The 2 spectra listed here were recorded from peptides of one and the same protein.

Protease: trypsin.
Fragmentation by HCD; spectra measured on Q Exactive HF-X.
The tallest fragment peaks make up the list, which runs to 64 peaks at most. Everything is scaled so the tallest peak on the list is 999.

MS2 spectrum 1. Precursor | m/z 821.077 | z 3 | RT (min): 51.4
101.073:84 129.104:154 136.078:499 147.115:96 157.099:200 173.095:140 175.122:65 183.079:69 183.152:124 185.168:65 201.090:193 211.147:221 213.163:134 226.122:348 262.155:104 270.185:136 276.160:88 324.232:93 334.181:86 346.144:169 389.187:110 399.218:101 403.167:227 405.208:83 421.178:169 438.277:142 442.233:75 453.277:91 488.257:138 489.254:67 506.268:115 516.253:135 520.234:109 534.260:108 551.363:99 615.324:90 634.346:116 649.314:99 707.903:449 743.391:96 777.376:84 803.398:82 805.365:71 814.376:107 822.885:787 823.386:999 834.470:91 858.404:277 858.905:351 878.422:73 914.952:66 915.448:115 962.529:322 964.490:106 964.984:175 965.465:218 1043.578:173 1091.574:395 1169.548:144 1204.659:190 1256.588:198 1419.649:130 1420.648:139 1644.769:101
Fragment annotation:
* 175.122 = y1 +R
* 262.155 = y2 +S
* 399.218 = y3 +H
* 649.314 = y5 +SY
* 777.376 = y6 +Q
* 389.187 = y6^2
* 878.422 = y7 +T
* 965.465 = y8 +S
* 1169.548 = y10 +GF
* 1256.588 = y11 +S
* 1419.649 = y12 +Y
* 1644.769 = y14 +PQ
* 822.885 = y14^2
* 858.404 = y15^2 +A
* 914.952 = y16^2 +L
* 964.490 = y17^2 +V
* 201.090 = b2 +EA
* 421.178 = b4 +YG
* 534.260 = b5 +I
* 814.376 = y14-NH3^2
* 183.079 = b2-H2O
* 346.144 = b3-H2O
* 403.167 = b4-H2O
* 516.253 = b5-H2O
* 615.324 = b6-H2O
* 173.095 = a2
* 506.268 = a5
* 270.185 = int GIV
* 334.181 = int YGI
* 101.073 = immonium Q
* 136.078 = immonium Y
* 823.386 = y14^2 isotope
* 858.905 = y15^2 isotope
* 915.448 = y16^2 isotope
* 964.984 = y17^2 isotope
* 1420.648 = y12 isotope
Candidate: EAYGIVLAPQYSGFSTQSYHSR
Assignment confidence: 0.99
Probably mixed in: VGAPLIEGATVTGTVEK/2 at m/z 821.47, with y1 147.115, b2 157.099, y2 276.160, b5 438.277, b6 551.363, y6 634.346, y8 834.470, y10 962.529, y11 1091.574, y12 1204.659

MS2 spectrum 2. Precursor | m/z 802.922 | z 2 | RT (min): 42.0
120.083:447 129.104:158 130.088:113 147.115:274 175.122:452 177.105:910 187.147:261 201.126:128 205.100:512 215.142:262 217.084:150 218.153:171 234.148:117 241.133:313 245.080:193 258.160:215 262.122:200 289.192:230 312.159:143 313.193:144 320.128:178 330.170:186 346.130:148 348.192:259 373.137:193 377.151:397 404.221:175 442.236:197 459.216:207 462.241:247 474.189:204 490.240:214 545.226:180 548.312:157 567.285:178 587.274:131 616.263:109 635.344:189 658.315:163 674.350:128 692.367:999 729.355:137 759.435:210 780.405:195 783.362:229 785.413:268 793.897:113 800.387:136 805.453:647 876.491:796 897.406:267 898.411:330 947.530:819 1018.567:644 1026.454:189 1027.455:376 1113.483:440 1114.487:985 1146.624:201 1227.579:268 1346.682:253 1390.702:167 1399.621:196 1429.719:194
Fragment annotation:
* 147.115 = y1 +K
* 234.148 = y2 +S
* 348.192 = y3 +N
* 548.312 = y5 +SL
* 635.344 = y6 +S
* 692.367 = y7 +G
* 805.453 = y8 +L
* 876.491 = y9 +A
* 947.530 = y10 +A
* 1018.567 = y11 +A
* 1146.624 = y12 +Q
* 1390.702 = y14 +DE
* 215.142 = b2 +IT
* 330.170 = b3 +D
* 459.216 = b4 +E
* 587.274 = b5 +Q
* 658.315 = b6 +A
* 729.355 = b7 +A
* 800.387 = b8 +A
* 129.104 = y1-H2O
* 130.088 = y1-NH3
* 674.350 = y7-H2O
* 312.159 = b3-H2O
* 783.362 = b8-NH3
* 187.147 = a2
* 201.126 = int SL
* 217.084 = int TD
* 245.080 = int DE
* 313.193 = int AALG
* 346.130 = int TDE
* 474.189 = int TDEQ
Candidate: ITDEQAAALGSSLNSK
Assignment confidence: 0.99

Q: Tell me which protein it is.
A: Coproporphyrin III ferrochelatase (hemH, A0A2X0R689, Brochothrix thermosphacta).

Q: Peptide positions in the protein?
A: ITDEQAAALGSSLNSK (57-72), EAYGIVLAPQYSGFSTQSYHSR (105-126).

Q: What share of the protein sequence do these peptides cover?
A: The sequence coverage is 38 of 310 residues, equal to 12%.